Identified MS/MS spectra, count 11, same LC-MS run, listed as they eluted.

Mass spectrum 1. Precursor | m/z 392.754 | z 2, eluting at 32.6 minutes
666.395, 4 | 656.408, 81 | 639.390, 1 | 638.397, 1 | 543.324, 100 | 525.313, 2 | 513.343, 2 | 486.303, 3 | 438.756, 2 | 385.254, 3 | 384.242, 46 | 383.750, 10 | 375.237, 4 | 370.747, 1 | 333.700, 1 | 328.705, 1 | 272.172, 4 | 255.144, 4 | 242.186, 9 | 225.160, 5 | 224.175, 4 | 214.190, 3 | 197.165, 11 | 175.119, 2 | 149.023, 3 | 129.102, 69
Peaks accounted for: 175.119 = y(1), 272.172 = y(2), 385.254 = y(3), 486.303 = y(4), 543.324 = y(5), 656.408 = y(6), 328.705 = y(6) 2+, 242.186 = b(2), 513.343 = b(5), 255.144 = y(2)-NH3, 525.313 = y(5)-H2O, 638.397 = y(6)-H2O, 224.175 = b(2)-H2O, 225.160 = b(2)-NH3, 214.190 = a(2), 383.750 = precursor-H2O 2+, 384.242 = precursor-NH3 2+
Interpretation: KLGTIPR (very strong, 99%)
Monoisotopic mass: 783.4967 Da | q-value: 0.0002 | Measured neutral mass: 783.493 Da | Stretches of unproven order: none

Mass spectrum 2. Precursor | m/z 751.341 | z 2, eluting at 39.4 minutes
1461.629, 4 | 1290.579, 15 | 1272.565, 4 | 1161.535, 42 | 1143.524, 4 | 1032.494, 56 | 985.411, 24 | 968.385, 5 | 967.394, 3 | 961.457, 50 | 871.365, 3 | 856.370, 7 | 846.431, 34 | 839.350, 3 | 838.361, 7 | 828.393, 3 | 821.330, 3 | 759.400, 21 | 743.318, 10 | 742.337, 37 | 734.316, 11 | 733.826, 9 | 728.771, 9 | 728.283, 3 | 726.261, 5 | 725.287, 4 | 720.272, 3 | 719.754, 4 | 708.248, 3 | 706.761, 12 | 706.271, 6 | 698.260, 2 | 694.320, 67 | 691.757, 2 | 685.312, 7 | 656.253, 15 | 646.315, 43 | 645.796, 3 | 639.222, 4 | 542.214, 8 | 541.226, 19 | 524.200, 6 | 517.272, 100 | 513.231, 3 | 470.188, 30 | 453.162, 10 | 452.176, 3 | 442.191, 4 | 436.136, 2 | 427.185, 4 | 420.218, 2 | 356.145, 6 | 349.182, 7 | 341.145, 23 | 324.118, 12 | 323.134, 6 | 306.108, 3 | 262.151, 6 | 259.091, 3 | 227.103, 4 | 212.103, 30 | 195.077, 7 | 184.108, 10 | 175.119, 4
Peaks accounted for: 175.119 = y(1), 262.151 = y(2), 349.182 = y(3), 420.218 = y(4), 517.272 = y(5), 646.315 = y(6), 759.400 = y(7), 846.431 = y(8), 961.457 = y(9), 1032.494 = y(10), 1161.535 = y(11), 1290.579 = y(12), 645.796 = y(12) 2+, 694.320 = y(13) 2+, 212.103 = b(2), 341.145 = b(3), 470.188 = b(4), 541.226 = b(5), 656.253 = b(6), 856.370 = b(8), 985.411 = b(9), 1143.524 = y(11)-H2O, 1272.565 = y(12)-H2O, 685.312 = y(13)-H2O 2+, 195.077 = b(2)-NH3, 323.134 = b(3)-H2O, 324.118 = b(3)-NH3, 452.176 = b(4)-H2O, 453.162 = b(4)-NH3, 524.200 = b(5)-NH3, 639.222 = b(6)-NH3, 726.261 = b(7)-NH3, 838.361 = b(8)-H2O, 967.394 = b(9)-H2O, 968.385 = b(9)-NH3, 184.108 = a(2), 442.191 = a(4), 513.231 = a(5), 742.337 = precursor-H2O 2+, 227.103 = internal PE, 259.091 = internal EE, 356.145 = internal PEE, 427.185 = internal PEEA
Interpretation: NPEEADSLEPASSR (very strong, 99%)
Monoisotopic mass: 1500.6692 Da | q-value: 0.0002 | Organism: Schizosaccharomyces pombe | Measured neutral mass: 1500.667 Da | Stretches of unproven order: none

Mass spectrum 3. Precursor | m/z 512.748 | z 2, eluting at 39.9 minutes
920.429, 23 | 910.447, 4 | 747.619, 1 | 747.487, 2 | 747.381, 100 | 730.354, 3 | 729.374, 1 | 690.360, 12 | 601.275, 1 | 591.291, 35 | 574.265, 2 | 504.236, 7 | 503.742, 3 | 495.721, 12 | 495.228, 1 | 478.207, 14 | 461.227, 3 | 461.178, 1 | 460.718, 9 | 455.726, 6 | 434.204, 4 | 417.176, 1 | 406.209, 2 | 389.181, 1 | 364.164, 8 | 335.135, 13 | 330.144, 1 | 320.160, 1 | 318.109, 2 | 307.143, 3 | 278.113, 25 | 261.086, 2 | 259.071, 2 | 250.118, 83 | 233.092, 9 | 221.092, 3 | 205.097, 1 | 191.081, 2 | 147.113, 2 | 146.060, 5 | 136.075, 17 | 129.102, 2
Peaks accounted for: 147.113 = y(1), 307.143 = y(2), 364.164 = y(3), 478.207 = y(4), 591.291 = y(5), 690.360 = y(6), 747.381 = y(7), 910.447 = y(8), 455.726 = y(8) 2+, 278.113 = b(2), 335.135 = b(3), 434.204 = b(4), 129.102 = y(1)-H2O, 461.178 = y(4)-NH3, 574.265 = y(5)-NH3, 730.354 = y(7)-NH3, 261.086 = b(2)-NH3, 318.109 = b(3)-NH3, 417.176 = b(4)-NH3, 250.118 = a(2), 406.209 = a(4), 503.742 = precursor-H2O 2+, 504.236 = precursor-NH3 2+, 221.092 = internal YG, 320.160 = internal YGV, 136.075 = imm Y
Interpretation: NYGVLNGC[Carbamidomethyl]K (very strong, 99%)
Monoisotopic mass: 1023.4808 Da | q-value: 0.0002 | Organism: Schizosaccharomyces pombe | Measured neutral mass: 1023.481 Da | Stretches of unproven order: none

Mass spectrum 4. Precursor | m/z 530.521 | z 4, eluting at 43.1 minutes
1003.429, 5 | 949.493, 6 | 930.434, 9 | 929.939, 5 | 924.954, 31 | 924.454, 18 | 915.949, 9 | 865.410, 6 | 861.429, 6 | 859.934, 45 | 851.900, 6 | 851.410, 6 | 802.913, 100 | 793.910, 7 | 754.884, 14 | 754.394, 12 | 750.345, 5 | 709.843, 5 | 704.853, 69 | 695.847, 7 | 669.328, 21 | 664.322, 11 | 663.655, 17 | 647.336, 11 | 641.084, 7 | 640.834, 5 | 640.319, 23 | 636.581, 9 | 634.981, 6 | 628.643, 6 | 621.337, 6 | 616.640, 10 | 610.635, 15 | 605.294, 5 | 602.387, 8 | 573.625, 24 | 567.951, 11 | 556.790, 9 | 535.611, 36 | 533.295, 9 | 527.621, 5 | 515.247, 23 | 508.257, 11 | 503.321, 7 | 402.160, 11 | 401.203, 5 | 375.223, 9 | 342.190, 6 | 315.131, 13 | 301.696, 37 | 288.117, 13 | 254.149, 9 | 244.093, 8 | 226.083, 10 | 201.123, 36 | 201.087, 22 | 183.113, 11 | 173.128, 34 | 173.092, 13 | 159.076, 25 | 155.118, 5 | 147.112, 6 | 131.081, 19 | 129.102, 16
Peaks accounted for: 147.112 = y(1), 375.223 = y(3), 503.321 = y(4), 602.387 = y(5), 301.696 = y(5) 2+, 949.493 = y(8), 647.336 = y(11) 2+, 704.853 = y(12) 2+, 754.394 = y(13) 2+, 802.913 = y(14) 2+, 535.611 = y(14) 3+, 859.934 = y(15) 2+, 573.625 = y(15) 3+, 924.454 = y(16) 2+, 616.640 = y(16) 3+, 640.319 = y(17) 3+, 669.328 = y(18) 3+, 201.123 = b(2), 401.203 = b(4), 515.247 = b(5), 129.102 = y(1)-H2O, 695.847 = y(12)-H2O 2+, 793.910 = y(14)-H2O 2+, 915.949 = y(16)-NH3 2+, 183.113 = b(2)-H2O, 254.149 = b(3)-H2O, 173.128 = a(2), 131.081 = internal SA-CO, 159.076 = internal SA, 173.092 = internal AE-CO, 201.087 = internal AE, 226.083 = internal EN-H2O, 244.093 = internal EN, 288.117 = internal SAE, 315.131 = internal AEN, 402.160 = internal SAEN, 924.954 = y(16) 2+ 13C
Interpretation: LSAENPVDTDKMTDVKVEK (very strong, 99%)
Monoisotopic mass: 2118.0515 Da | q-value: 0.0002 | Organism: Schizosaccharomyces pombe | Measured neutral mass: 2118.055 Da | Stretches of unproven order: T9-K11, M12-D14, V17-E18

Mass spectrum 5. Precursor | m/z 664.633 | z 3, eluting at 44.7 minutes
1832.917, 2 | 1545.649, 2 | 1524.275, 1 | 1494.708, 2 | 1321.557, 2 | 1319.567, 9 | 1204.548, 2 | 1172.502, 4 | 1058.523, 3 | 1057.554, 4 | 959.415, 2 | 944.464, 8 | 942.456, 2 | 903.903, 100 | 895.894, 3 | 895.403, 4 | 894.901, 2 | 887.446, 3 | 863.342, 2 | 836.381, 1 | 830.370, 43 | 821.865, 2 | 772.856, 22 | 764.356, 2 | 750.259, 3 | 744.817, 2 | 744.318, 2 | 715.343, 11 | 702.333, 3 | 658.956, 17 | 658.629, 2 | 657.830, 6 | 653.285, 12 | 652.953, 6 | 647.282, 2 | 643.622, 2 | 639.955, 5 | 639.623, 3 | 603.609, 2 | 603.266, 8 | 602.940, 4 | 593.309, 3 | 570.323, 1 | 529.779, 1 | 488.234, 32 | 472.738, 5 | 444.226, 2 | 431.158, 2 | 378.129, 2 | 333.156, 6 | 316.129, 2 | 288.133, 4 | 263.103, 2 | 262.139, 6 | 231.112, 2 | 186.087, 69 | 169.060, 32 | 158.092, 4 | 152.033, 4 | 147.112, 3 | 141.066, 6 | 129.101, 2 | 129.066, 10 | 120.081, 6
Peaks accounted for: 147.112 = y(1), 262.139 = y(2), 488.234 = y(4), 603.266 = y(5), 702.333 = y(6), 887.446 = y(8), 444.226 = y(8) 2+, 944.464 = y(9), 472.738 = y(9) 2+, 1057.554 = y(10), 593.309 = y(11) 2+, 657.830 = y(12) 2+, 715.343 = y(13) 2+, 772.856 = y(14) 2+, 830.370 = y(15) 2+, 903.903 = y(16) 2+, 602.940 = y(16) 3+, 186.087 = b(2), 333.156 = b(3), 129.101 = y(1)-H2O, 894.901 = y(16)-H2O 2+, 959.415 = y(17)-NH3 2+, 169.060 = b(2)-NH3, 316.129 = b(3)-NH3, 431.158 = b(4)-NH3, 744.318 = b(14)-NH3 2+, 158.092 = a(2), 658.629 = precursor-H2O 3+, 658.956 = precursor-NH3 3+, 263.103 = internal FD, 378.129 = internal FDD, 120.081 = imm F, 744.817 = b(14)-NH3 2+ 13C
Interpretation: GQFDDDEQLGGKVDPEDK (very strong, 99%)
Monoisotopic mass: 1990.8756 Da | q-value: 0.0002 | Organism: Schizosaccharomyces pombe | Measured neutral mass: 1990.877 Da | Stretches of unproven order: G1-Q2, G11-K12, P15-E16

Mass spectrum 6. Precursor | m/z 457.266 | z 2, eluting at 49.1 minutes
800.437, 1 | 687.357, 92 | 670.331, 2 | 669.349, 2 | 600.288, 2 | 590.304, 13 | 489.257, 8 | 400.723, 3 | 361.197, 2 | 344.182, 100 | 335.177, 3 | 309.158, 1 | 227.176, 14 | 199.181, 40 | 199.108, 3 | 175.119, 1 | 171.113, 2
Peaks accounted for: 175.119 = y(1), 361.197 = y(2), 489.257 = y(3), 590.304 = y(4), 687.357 = y(5), 344.182 = y(5) 2+, 800.437 = y(6), 400.723 = y(6) 2+, 227.176 = b(2), 669.349 = y(5)-H2O, 670.331 = y(5)-NH3, 335.177 = y(5)-H2O 2+, 199.181 = a(2), 171.113 = internal PT-CO, 199.108 = internal PT
Interpretation: LLPTQWR (very strong, 99%)
Monoisotopic mass: 912.5181 Da | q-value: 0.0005 | Organism: Schizosaccharomyces pombe | Measured neutral mass: 912.517 Da | Stretches of unproven order: none

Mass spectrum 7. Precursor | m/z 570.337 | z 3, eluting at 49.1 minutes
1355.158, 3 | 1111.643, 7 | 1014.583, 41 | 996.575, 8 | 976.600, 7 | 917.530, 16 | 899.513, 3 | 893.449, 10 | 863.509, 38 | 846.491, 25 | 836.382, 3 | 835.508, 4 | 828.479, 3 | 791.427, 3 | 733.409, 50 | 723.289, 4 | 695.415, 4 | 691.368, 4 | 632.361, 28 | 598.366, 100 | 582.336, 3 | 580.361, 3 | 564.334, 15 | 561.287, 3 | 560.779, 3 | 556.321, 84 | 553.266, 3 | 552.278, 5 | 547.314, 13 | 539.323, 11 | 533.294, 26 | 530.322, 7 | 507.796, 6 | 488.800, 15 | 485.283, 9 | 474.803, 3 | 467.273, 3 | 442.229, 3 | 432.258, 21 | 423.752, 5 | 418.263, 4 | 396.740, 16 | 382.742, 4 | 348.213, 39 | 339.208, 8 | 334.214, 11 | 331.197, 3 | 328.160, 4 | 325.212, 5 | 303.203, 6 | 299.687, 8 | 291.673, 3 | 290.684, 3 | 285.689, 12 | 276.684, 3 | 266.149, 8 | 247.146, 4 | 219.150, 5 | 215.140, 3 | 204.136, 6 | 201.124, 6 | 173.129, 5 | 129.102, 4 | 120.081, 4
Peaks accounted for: 204.136 = y(2), 303.203 = y(3), 533.294 = y(5), 632.361 = y(6), 733.409 = y(7), 846.491 = y(8), 423.752 = y(8) 2+, 917.530 = y(9), 1014.583 = y(10), 507.796 = y(10) 2+, 1111.643 = y(11), 556.321 = y(11) 2+, 485.283 = b(4), 598.366 = b(5), 299.687 = b(5) 2+, 695.415 = b(6), 348.213 = b(6) 2+, 396.740 = b(7) 2+, 863.509 = b(8), 432.258 = b(8) 2+, 976.600 = b(9), 488.800 = b(9) 2+, 539.323 = b(10) 2+, 129.102 = y(1)-H2O, 828.479 = y(8)-H2O, 899.513 = y(9)-H2O, 996.575 = y(10)-H2O, 547.314 = y(11)-H2O 2+, 467.273 = b(4)-H2O, 580.361 = b(5)-H2O, 290.684 = b(5)-H2O 2+, 339.208 = b(6)-H2O 2+, 530.322 = b(10)-H2O 2+, 564.334 = precursor-H2O 3+, 173.129 = internal SL-CO, 201.124 = internal SL, 215.140 = internal LT, 266.149 = internal PPA
Interpretation: LRQSLPPALTVTEVGK (very strong, 99%)
Monoisotopic mass: 1707.9883 Da | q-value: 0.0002 | Organism: Schizosaccharomyces pombe | Measured neutral mass: 1707.989 Da | Stretches of unproven order: L1-S4, T12-E13, G15-K16

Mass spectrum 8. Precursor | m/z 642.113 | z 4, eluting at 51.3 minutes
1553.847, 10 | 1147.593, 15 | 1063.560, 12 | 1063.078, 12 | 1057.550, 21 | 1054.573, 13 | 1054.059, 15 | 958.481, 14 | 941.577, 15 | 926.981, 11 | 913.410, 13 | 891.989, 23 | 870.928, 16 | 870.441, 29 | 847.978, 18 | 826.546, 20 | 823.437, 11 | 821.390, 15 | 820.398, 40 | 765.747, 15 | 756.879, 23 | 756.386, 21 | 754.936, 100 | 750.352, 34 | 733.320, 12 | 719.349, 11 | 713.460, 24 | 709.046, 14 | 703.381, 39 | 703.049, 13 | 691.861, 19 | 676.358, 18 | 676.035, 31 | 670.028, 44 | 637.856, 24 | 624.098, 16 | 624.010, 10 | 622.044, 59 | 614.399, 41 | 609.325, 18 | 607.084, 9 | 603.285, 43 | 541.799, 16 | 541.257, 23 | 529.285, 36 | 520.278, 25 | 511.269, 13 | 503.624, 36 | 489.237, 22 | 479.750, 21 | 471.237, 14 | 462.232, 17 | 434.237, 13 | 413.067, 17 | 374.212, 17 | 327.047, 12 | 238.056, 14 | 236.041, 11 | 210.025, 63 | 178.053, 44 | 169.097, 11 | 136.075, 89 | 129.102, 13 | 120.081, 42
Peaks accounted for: 614.399 = y(5), 713.460 = y(6), 826.546 = y(7), 941.577 = y(8), 754.936 = y(13) 2+, 503.624 = y(13) 3+, 847.978 = y(15) 2+, 958.481 = b(8), 479.750 = b(8) 2+, 1057.550 = b(9), 529.285 = b(9) 2+, 691.861 = b(12) 2+, 756.386 = b(13) 2+, 870.441 = b(15) 2+, 926.981 = b(16) 2+, 129.102 = y(1)-H2O, 471.237 = b(8)-NH3 2+, 520.278 = b(9)-H2O 2+, 637.856 = precursor-NH3 4+
Interpretation: RKIEEQSSVPVEELDLVTLRPK (strong, 90%)
Monoisotopic mass: 2564.4174 Da | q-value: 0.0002 | Organism: Schizosaccharomyces pombe | Measured neutral mass: 2564.423 Da | Stretches of unproven order: R1-S7, P10-E12, T18-K22

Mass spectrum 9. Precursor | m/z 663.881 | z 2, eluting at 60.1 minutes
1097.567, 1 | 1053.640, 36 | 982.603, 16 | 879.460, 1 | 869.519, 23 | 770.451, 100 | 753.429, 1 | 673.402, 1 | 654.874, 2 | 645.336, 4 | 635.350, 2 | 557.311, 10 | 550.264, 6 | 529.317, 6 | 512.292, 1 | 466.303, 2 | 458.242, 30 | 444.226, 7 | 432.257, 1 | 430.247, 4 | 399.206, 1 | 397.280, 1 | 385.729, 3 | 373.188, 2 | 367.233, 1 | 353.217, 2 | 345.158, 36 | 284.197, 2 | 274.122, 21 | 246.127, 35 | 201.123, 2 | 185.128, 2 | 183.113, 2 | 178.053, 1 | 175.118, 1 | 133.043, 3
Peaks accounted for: 175.118 = y(1), 432.257 = y(4), 673.402 = y(6), 770.451 = y(7), 385.729 = y(7) 2+, 869.519 = y(8), 982.603 = y(9), 1053.640 = y(10), 274.122 = b(2), 345.158 = b(3), 458.242 = b(4), 557.311 = b(5), 753.429 = y(7)-NH3, 133.043 = a(1), 246.127 = a(2), 430.247 = a(4), 529.317 = a(5), 654.874 = precursor-H2O 2+, 183.113 = internal SI-H2O, 185.128 = internal IA, 201.123 = internal SI, 284.197 = internal ALV, 397.280 = internal IALV
Interpretation: C[Carbamidomethyl]IALVPQLGSIR (very strong, 99%)
Monoisotopic mass: 1325.7489 Da | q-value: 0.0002 | Organism: Schizosaccharomyces pombe | Measured neutral mass: 1325.747 Da | Stretches of unproven order: C1-I2, Q7-L8, G9-I11

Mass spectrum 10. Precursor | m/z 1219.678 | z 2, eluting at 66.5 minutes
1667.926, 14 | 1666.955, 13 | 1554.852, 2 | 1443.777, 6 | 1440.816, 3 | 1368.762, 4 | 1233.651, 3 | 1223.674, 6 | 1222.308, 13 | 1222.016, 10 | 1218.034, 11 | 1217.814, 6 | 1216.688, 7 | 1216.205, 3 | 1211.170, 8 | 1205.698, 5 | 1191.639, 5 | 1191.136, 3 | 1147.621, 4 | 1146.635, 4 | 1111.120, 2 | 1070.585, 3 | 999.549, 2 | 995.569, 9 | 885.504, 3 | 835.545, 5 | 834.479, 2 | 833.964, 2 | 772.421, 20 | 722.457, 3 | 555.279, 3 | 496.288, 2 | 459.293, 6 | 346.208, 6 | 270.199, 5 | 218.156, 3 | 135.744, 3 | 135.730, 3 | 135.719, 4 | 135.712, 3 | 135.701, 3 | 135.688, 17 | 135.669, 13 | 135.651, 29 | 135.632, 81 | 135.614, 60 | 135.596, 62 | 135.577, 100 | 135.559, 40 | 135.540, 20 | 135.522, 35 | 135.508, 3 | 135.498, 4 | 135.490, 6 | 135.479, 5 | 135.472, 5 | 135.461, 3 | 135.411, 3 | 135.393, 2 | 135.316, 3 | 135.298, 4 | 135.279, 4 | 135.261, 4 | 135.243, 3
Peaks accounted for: 346.208 = y(3), 459.293 = y(4), 772.421 = y(7), 885.504 = y(8), 999.549 = y(9), 1070.585 = y(10), 1233.651 = y(11), 1443.777 = y(13), 496.288 = b(4), 722.457 = b(6), 835.545 = b(7), 995.569 = b(8), 1205.698 = b(10), 1368.762 = b(11), 1666.955 = b(14), 833.964 = b(14) 2+, 1111.120 = b(19) 2+, 1146.635 = b(20) 2+, 1211.170 = precursor-NH3 2+
Interpretation: RIPEIILC[Carbamidomethyl]PIYANLPSELQAK (strong, 90%)
Monoisotopic mass: 2437.3403 Da | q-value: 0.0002 | Organism: Schizosaccharomyces pombe | Measured neutral mass: 2437.341 Da | Stretches of unproven order: R1-E4, P9-I10, P15-E17

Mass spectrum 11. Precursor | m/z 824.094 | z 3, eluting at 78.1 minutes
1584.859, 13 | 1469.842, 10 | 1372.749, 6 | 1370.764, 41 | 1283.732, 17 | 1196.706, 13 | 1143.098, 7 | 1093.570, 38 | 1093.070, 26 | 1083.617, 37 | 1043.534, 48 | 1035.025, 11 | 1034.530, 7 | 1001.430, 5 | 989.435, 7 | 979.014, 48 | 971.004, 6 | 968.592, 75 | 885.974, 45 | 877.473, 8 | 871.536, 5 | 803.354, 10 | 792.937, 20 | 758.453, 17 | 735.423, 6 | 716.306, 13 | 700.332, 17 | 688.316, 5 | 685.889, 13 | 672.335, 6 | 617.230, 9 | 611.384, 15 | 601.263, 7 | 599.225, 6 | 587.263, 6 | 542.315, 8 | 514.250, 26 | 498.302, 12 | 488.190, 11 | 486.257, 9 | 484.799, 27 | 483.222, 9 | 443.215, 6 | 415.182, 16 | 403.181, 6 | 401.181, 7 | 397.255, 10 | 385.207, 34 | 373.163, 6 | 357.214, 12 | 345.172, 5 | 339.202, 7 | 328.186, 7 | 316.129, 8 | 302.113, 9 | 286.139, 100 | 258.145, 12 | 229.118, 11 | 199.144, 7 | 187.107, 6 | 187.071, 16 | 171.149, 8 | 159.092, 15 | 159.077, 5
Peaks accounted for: 397.255 = y(3), 498.302 = y(4), 611.384 = y(5), 758.453 = y(6), 871.536 = y(7), 968.592 = y(8), 484.799 = y(8) 2+, 1083.617 = y(9), 542.315 = y(9) 2+, 1196.706 = y(10), 1283.732 = y(11), 1370.764 = y(12), 685.889 = y(12) 2+, 1469.842 = y(13), 735.423 = y(13) 2+, 1584.859 = y(14), 792.937 = y(14) 2+, 885.974 = y(15) 2+, 979.014 = y(16) 2+, 1043.534 = y(17) 2+, 1093.070 = y(18) 2+, 187.071 = b(2), 286.139 = b(3), 385.207 = b(4), 514.250 = b(5), 700.332 = b(6), 1001.430 = b(8), 1034.530 = y(17)-H2O 2+, 1035.025 = y(17)-NH3 2+, 159.077 = a(2), 258.145 = a(3), 357.214 = a(4), 486.257 = a(5), 672.335 = a(6), 171.149 = internal VV-CO, 187.107 = internal VS, 199.144 = internal VV, 229.118 = internal VE, 302.113 = internal WD, 316.129 = internal EW, 328.186 = internal VVE, 345.172 = internal WW-CO, 373.163 = internal WW, 401.181 = internal WDV, 403.181 = internal SSLD, 443.215 = internal DVVE, 488.190 = internal WWD, 587.263 = internal WWDV, 617.230 = internal EWWD, 159.092 = imm W, 1093.570 = y(18) 2+ 13C
Interpretation: ADVVEWWDVSSLDPLFLTHLK (very strong, 99%)
Monoisotopic mass: 2469.2580 Da | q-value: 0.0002 | Organism: Schizosaccharomyces pombe | Measured neutral mass: 2469.260 Da | Stretches of unproven order: A1-D2, H19-K21

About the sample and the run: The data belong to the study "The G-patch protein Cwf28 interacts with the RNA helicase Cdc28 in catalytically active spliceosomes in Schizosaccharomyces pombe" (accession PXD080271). Material from Schizosaccharomyces pombe was analysed. Sample conditions: strain: h- cwf28-TAP::KanMX4; genotype: Cwf28 C-terminally TAP-tagged; material: tandem affinity purification eluate from cells; treatment: bait: Cwf28-TAP; medium: YE + 5S, 32 °C; extract: tandem affinity purification, tryptic digest. The digestion used trypsin. Precursors were fragmented using HCD; instrument: LTQ Orbitrap Elite.